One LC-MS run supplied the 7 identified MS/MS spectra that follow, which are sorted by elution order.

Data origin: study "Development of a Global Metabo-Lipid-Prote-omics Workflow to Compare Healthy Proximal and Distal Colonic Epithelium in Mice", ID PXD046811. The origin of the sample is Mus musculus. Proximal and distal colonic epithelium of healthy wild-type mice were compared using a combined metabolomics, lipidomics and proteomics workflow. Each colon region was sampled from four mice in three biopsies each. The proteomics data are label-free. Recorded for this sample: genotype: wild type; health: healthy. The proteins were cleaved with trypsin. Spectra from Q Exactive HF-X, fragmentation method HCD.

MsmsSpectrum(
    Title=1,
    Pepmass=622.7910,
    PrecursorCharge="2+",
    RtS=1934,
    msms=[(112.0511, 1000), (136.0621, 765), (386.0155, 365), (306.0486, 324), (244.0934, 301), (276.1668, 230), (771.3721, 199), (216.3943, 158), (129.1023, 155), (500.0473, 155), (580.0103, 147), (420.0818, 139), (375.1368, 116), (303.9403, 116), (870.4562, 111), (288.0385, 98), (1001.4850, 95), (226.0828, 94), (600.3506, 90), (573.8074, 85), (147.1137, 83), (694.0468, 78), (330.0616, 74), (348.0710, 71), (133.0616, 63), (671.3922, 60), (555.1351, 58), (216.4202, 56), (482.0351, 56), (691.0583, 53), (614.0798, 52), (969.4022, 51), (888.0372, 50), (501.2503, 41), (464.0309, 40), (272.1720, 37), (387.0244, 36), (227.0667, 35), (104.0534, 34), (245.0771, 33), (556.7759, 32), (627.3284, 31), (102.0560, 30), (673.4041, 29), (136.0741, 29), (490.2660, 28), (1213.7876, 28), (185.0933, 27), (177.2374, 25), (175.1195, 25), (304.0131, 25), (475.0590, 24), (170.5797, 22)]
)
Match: DQMVGSHVDTR
Probability: 0.99
Mods: none
Calculated mass: 1243.5615 Da
Measured neutral mass: 1243.567 Da
Ions assigned:
175.1195  y1+
276.1668  y2+
490.2660  y4+
627.3284  y5+
771.3721  y7+
870.4562  y8+
1001.4850  y9+
501.2503  y9++
244.0934  b2+
375.1368  b3+
969.4022  b9+
226.0828  b2-H2O+
227.0667  b2-NH3+
104.0534  immonium M

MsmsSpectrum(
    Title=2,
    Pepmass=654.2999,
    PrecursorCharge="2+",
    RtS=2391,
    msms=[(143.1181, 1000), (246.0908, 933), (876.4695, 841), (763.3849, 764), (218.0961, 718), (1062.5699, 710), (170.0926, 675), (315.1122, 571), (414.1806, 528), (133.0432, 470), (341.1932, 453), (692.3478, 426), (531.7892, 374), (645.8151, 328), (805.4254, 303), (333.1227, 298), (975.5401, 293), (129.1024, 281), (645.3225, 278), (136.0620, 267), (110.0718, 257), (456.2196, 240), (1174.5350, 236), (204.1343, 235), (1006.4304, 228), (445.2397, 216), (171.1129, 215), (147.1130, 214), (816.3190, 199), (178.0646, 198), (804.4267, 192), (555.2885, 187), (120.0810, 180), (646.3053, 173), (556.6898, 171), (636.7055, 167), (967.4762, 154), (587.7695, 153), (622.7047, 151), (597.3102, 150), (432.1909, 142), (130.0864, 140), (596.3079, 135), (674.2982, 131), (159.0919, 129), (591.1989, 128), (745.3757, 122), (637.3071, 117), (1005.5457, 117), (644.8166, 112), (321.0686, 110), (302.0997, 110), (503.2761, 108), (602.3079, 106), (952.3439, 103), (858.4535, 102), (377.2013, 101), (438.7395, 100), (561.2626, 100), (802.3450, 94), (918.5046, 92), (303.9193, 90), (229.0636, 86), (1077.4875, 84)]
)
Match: WC(+57.02)DC(+57.02)KLPNSK
Probability: 0.90
Mods: carbamidomethylation on C2 and carbamidomethylation on C4
Calculated mass: 1306.5798 Da
From protein: TAR DNA-binding protein 43 (Tardbp, Q921F2)
Protein positions: 172-181
Measured neutral mass: 1306.585 Da
Ions assigned:
147.1130  y1+
445.2397  y4+
561.2626  y9++
129.1024  y1-H2O+
130.0864  y1-NH3+
133.0432  immonium C(cam)
159.0919  immonium W

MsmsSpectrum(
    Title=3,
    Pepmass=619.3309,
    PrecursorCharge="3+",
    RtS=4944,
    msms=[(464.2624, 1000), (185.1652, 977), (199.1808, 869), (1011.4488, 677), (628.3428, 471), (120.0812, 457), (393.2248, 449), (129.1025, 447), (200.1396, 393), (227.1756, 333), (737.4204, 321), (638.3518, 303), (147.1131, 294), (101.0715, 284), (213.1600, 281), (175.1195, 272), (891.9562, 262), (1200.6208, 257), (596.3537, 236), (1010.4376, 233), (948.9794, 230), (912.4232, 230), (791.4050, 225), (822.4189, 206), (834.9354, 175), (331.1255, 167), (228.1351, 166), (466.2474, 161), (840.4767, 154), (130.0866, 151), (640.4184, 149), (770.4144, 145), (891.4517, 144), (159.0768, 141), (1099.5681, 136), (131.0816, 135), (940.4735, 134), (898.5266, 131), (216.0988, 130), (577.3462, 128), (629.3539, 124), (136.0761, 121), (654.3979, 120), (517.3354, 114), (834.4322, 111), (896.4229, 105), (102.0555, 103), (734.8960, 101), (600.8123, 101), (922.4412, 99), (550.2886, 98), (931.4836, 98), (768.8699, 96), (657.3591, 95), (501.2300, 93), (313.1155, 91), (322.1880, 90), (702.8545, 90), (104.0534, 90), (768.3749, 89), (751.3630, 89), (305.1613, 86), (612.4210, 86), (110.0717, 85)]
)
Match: LVDSQITC(+57.02)VWHGTLVK
Probability: 0.99
Mods: carbamidomethylation on C8
Calculated mass: 1854.9662 Da
From protein: FAST kinase domain-containing protein 4 (Tbrg4, Q91YM4)
Protein positions: 131-146
Measured neutral mass: 1854.971 Da
Ions assigned:
147.1131  y1+
517.3354  y5+
654.3979  y6+
840.4767  y7+
1099.5681  y9+
550.2886  y9++
1200.6208  y10+
600.8123  y10++
657.3591  y11++
822.4189  y14++
213.1600  b2+
129.1025  y1-H2O+
130.0866  y1-NH3+
638.3518  b6-H2O+
185.1652  a2+
313.1155  DSQ-H2O internal
331.1255  DSQ internal
101.0715  immonium Q
110.0717  immonium H

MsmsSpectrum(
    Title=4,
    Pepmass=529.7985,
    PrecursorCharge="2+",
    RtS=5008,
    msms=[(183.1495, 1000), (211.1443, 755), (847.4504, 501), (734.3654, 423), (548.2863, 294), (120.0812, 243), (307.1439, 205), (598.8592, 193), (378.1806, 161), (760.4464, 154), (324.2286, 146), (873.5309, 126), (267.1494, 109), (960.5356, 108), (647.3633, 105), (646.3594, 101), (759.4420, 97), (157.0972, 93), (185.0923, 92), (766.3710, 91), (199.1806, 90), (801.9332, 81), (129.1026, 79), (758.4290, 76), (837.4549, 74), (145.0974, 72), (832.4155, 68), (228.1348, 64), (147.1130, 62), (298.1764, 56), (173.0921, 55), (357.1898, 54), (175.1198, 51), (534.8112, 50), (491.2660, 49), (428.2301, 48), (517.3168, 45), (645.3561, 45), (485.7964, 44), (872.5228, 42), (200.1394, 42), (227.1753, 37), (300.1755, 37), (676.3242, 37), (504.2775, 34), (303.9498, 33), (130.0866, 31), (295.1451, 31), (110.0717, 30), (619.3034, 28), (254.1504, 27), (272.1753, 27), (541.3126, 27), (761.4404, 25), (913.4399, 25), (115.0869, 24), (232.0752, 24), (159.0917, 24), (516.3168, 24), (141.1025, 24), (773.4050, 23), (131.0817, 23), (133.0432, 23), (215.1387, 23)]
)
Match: PIIWGLAC(+57.02)K picked at isotope +1
Probability: 0.90
Mods: carbamidomethylation on C8
Calculated mass: 1056.5790 Da
Measured neutral mass: 1057.582 Da (M+1 peak)
Ions assigned:
147.1130  y1+
307.1439  y2+
378.1806  y3+
491.2660  y4+
548.2863  y5+
734.3654  y6+
847.4504  y7+
960.5356  y8+
211.1443  b2+
324.2286  b3+
129.1026  y1-H2O+
130.0866  y1-NH3+
183.1495  a2+
199.1806  II-CO internal
227.1753  II internal
232.0752  AC(+57.02) internal
357.1898  IWG internal
428.2301  WGLA internal
133.0432  immonium C(cam)
159.0917  immonium W
Looks chimeric with: FFFDVGSNK (2+, m/z 530.76): b2+ 295.1451, y5+ 504.2775, y6+ 619.3034, y7+ 766.3710, y8+ 913.4399

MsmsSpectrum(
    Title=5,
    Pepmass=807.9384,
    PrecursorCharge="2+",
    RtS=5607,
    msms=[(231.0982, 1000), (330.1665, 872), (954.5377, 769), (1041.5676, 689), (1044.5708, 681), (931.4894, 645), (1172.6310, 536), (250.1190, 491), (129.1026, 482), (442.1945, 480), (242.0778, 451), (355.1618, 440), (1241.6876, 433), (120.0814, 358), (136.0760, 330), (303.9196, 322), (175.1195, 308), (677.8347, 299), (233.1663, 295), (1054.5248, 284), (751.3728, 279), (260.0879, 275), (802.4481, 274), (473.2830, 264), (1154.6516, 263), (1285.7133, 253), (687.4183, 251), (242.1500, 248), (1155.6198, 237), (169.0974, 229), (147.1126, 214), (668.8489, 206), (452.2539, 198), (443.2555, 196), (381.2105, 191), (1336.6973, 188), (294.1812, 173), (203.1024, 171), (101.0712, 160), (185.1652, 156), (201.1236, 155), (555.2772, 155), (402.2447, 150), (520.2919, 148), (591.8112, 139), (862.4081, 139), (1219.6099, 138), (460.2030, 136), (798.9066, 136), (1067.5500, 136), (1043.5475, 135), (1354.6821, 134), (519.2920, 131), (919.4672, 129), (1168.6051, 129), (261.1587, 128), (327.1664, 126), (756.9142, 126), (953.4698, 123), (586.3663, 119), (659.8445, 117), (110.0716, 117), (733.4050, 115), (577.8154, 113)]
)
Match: TEVIQLEDTLAQVR
Probability: 0.99
Mods: none
Calculated mass: 1613.8625 Da
Measured neutral mass: 1613.862 Da
Ions assigned:
175.1195  y1+
402.2447  y3+
473.2830  y4+
586.3663  y5+
687.4183  y6+
802.4481  y7+
931.4894  y8+
1044.5708  y9+
1172.6310  y10+
1285.7133  y11+
231.0982  b2+
330.1665  b3+
443.2555  b4+
1155.6198  y10-NH3+
577.8154  y10-H2O++
203.1024  a2+
101.0712  immonium Q

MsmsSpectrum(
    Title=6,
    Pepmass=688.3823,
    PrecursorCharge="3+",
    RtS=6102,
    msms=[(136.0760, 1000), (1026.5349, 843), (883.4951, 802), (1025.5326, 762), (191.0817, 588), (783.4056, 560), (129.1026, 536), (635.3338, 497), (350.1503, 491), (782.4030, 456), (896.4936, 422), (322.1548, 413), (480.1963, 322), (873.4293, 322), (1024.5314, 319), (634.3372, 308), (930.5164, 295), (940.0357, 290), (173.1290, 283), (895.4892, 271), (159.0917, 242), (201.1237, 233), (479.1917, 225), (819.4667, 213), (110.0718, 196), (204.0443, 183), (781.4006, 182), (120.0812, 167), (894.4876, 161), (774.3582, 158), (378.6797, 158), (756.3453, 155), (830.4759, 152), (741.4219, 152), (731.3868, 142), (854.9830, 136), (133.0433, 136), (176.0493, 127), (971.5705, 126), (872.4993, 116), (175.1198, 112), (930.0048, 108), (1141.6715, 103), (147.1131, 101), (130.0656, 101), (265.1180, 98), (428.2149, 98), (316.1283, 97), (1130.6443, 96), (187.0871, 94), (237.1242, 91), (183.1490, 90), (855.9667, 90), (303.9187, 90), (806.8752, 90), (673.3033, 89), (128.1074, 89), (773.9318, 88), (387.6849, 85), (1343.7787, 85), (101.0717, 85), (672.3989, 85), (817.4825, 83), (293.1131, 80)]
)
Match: VTYENLTTGIVAIHSGFKL
Probability: 0.90
Mods: none
Calculated mass: 2062.1099 Da
From protein: 2-methoxy-6-polyprenyl-1,4-benzoquinol methylase, mitochondrial (Coq5, Q9CXI0)
Protein positions: 309-327
Measured neutral mass: 2062.125 Da
Ions assigned:
872.4993  y8+
971.5705  y9+
1141.6715  y11+
1343.7787  y13+
672.3989  y13++
201.1237  b2+
173.1290  a2+
110.0718  immonium H
120.0812  immonium F
136.0760  immonium Y

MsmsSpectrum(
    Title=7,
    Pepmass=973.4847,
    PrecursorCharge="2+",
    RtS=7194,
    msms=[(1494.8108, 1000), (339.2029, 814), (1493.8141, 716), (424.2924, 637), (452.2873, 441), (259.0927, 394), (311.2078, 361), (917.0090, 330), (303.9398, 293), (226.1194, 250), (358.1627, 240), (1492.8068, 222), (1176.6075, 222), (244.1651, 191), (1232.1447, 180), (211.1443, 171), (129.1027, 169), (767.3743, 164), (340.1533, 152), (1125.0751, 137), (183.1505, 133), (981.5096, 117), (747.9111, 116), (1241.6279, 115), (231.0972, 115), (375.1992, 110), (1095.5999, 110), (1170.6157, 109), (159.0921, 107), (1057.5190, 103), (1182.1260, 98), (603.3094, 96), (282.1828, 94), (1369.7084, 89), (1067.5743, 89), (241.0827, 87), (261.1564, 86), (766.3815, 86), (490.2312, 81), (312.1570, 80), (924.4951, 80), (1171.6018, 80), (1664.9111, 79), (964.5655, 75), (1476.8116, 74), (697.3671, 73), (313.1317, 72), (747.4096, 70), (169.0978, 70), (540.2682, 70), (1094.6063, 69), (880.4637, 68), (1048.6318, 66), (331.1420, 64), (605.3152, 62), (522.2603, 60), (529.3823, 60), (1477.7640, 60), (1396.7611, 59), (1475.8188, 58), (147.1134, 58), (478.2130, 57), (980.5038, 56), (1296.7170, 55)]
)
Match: GSWFVQALC(+57.02)SILNEHGK
Probability: 0.90
Mods: carbamidomethylation on C9
Calculated mass: 1944.9516 Da
From protein: Caspase-7 (Casp7, P97864)
Protein positions: 238-254
Measured neutral mass: 1944.955 Da
Ions assigned:
147.1134  y1+
697.3671  y6+
1057.5190  y9+
1170.6157  y10+
1241.6279  y11+
1369.7084  y12+
331.1420  b3+
478.2130  b4+
129.1027  y1-H2O+
880.4637  y8-NH3+
313.1317  b3-H2O+
159.0921  immonium W
Looks chimeric with: LPAGLPTSLLTLYLDNNK (2+, m/z 972.05): b2+ 211.1443, y2+ 261.1564, b3+ 282.1828, b4+ 339.2029, y3+ 375.1992, b5+ 452.2873, y4+ 490.2312, y6+ 766.3815